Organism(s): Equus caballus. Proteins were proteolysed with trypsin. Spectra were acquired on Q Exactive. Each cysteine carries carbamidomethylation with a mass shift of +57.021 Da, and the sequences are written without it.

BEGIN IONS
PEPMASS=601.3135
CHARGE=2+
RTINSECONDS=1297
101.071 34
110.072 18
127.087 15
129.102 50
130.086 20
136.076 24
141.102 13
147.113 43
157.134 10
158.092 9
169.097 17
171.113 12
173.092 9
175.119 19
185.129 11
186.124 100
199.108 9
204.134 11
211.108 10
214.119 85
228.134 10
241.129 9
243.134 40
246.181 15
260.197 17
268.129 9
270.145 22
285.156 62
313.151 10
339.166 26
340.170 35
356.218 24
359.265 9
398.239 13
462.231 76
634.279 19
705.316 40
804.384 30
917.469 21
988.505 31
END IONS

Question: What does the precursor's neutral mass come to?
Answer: Applying (m/z − 1.00728) × 2 yields 1200.612 Da.

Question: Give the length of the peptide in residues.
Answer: Its length is 12 residues.

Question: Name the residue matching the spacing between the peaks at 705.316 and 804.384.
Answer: The match is valine (V): gap 99.068, residue mass 99.068.

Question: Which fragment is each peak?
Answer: y4 (462.231), y6 (634.279), y7 (705.316), y8 (804.384), y9 (917.469), y10 (988.505), b2 (214.119), b3 (285.156), b4 (398.239), b3-NH3 (268.129), a2 (186.124), internal AL-CO (157.134), internal VA (171.113), internal AL (185.129), internal VAG (228.134)

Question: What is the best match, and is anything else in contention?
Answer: NVALVAGDTRDA
Confidence: near certain, 99%

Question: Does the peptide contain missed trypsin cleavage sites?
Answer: 1 left uncut: after R10.

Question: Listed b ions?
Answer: b2, b3 and b4.

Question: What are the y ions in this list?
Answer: y4, y6, y7, y8, y9 and y10.